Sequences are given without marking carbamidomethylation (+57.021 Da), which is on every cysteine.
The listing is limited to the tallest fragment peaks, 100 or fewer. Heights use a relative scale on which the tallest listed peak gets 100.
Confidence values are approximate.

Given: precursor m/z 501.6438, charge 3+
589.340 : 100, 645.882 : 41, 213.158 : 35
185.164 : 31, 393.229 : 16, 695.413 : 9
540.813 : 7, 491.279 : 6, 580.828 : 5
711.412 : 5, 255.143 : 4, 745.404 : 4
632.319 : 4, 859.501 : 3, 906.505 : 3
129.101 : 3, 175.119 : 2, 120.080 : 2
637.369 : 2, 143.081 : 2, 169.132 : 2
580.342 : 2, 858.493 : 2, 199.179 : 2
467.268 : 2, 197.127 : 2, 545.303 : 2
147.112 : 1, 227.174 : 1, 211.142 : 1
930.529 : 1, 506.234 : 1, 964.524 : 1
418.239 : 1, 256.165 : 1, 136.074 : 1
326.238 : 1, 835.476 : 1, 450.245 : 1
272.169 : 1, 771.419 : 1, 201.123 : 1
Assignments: 175.12: y1, 272.17: y2, 711.41: y7, 491.28: y9²⁺, 540.81: y10²⁺, 589.34: y11²⁺, 393.23: y11³⁺, 645.88: y12²⁺, 695.41: y13²⁺, 213.16: b2, 326.24: b3, 255.14: y2-NH3, 964.52: y9-NH3, 580.83: y11-NH3²⁺, 637.37: y12-NH3²⁺, 185.16: a2, 143.08: int(AA), 169.13: int(PV-CO), 197.13: int(PV), 201.12: int(SI), 211.14: int(IP), 256.17: int(IAA), 467.27: int(PVNR)
Rank 1: IVIPVNRPSIAAPR
Confidence: 99%
Molecular formula: C68H119N21O17
Precursor error: +0.2 ppm
Source protein: Uncharacterized protein (CELE_ZK1067.3, Q23389)
Protein positions: 101-114
Taxon: Caenorhabditis elegans
Measured neutral mass: 1501.910 Da
Order not shown by the fragments: N6-R7, P8-A12

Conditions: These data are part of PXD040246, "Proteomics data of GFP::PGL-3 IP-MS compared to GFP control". The sample analysed here came from Caenorhabditis elegans. Sample details: material: embryos; treatment: heat stress (26 °C); extract: GFP-Trap immunoprecipitation. Digested with trypsin. For these measurements the instrument was Orbitrap Exploris 480 and fragmentation was done by HCD.